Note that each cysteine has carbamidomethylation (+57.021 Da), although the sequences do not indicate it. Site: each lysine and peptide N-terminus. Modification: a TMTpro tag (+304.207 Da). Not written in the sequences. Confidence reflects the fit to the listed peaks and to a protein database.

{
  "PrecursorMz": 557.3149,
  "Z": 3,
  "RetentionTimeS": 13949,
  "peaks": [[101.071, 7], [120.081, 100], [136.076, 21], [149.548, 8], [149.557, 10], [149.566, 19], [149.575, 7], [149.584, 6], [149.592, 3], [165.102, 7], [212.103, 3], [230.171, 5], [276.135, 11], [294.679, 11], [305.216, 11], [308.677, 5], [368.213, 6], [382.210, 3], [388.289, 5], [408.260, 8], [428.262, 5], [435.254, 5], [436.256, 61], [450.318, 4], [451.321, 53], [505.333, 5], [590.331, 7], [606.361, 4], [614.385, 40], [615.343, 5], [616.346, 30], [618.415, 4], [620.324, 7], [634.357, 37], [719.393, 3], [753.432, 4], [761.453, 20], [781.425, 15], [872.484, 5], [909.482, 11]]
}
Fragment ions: imm(Q) 101.071 | imm(F) 120.081 | imm(Y) 136.076 | FQ internal 276.135 | tag ion 305.216 | a1 408.260 | b1 436.256 | y1 451.321 | a3 606.361 | y2 614.385 | b3-H2O 616.346 | b3 634.357 | a4 753.432 | y3 761.453 | b4 781.425 | y4-NH3 872.484 | b5 909.482
Suggested sequence: MPTFQFYK 99%
Chemical formula: C68[13C]14H122N12[15N]4O18S; Calculated mass: 1668.9195 Da; Precursor mass error: +2.0 ppm; Explained intensity: 76%; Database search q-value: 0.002; Protein: Thioredoxin (Txn, P10639); Protein positions: 74-81; Protein's organism: Mus musculus; Measured neutral mass: 1668.923 Da; Residues the ladder does not order: P2-T3

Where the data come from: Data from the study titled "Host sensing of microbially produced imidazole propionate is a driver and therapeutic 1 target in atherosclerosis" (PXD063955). Sample species: Mus musculus. Protein digestion was performed with trypsin. Note that the data were acquired on Orbitrap Fusion with HCD fragmentation.